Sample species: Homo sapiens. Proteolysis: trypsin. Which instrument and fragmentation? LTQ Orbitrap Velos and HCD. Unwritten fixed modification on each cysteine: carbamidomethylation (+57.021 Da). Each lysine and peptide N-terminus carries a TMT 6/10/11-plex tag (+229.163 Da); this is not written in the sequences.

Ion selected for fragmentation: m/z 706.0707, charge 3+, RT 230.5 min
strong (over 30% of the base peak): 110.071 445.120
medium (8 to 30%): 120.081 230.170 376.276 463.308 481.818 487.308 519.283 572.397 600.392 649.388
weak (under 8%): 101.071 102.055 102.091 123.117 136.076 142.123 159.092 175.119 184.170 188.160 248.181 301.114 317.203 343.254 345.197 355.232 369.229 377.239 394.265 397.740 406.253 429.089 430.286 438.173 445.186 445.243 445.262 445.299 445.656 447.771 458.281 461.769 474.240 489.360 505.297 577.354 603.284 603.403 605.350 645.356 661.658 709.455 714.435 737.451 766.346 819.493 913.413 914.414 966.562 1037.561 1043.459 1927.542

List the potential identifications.
LSGLHGQDLFGIWSK
Certainty: near certain

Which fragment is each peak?
101.071 is imm(Q) | 110.071 is imm(H) | 120.081 is imm(F) | 159.092 is imm(W) | 230.170 is intact tag | 301.114 is GQD internal | 343.254 is b1 | 369.229 is b5^2+ | 376.276 is y1 | 397.740 is b6^2+ | 430.286 is b2 | 438.173 is HGQD internal | 445.299 is y2-18 | 461.769 is b7^2+ | 463.308 is y2 | 487.308 is b3 | 519.283 is b8^2+ | 572.397 is a4 | 600.392 is b4 | 649.388 is y3 | 709.455 is a5 | 737.451 is b5 | 819.493 is y5 | 966.562 is y6 | 1037.561 is b8

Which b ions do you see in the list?
b1, b2, b3, b4, b5, b6, b7 and b8.